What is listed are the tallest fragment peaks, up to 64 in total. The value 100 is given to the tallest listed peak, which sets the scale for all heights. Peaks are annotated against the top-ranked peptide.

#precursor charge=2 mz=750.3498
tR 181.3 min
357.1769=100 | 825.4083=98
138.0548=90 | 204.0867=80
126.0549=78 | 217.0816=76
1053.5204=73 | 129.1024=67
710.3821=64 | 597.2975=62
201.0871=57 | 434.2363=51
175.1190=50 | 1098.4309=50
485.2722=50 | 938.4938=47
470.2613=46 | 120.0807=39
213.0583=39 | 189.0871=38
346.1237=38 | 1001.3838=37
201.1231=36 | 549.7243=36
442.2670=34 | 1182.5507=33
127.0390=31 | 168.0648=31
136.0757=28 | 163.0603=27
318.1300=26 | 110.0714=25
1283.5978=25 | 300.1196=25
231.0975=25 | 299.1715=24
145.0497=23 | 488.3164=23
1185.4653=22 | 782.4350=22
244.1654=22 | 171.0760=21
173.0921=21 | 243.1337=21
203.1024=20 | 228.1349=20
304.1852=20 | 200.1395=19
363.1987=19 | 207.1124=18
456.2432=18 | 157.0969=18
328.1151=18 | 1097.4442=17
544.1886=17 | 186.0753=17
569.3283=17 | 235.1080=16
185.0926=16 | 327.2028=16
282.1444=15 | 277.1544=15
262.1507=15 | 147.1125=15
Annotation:
mz,ion
136.0757,imm Y
175.1190,y1
189.0871,a2
217.0816,b2
262.1507,y2
300.1196,b3-H2O
318.1300,b3
328.1151,internal-DTE-H2O
346.1237,internal-DTE
363.1987,y3
434.2363,y4
544.1886,b5-H2O
597.2975,y5
710.3821,y6
825.4083,y7
938.4938,y8
1053.5204,y9
Candidate: TDTEDLDLYATSR (confidence 99%)
Modifications: none | Mass error: +4.2 ppm | Cleavages seen: 11 of 12 | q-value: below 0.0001 | Observed mass: 1498.685 Da | Order not shown by the fragments: T1-D2

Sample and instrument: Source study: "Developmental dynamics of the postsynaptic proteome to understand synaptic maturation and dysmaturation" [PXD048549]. The study covers Callithrix jacchus and Mus musculus. Conditions of this sample: health: normal; time: adult; extract: postsynaptic density fraction. enzyme=trypsin. The instrument was Q Exactive HF-X, and the fragmentation method was HCD.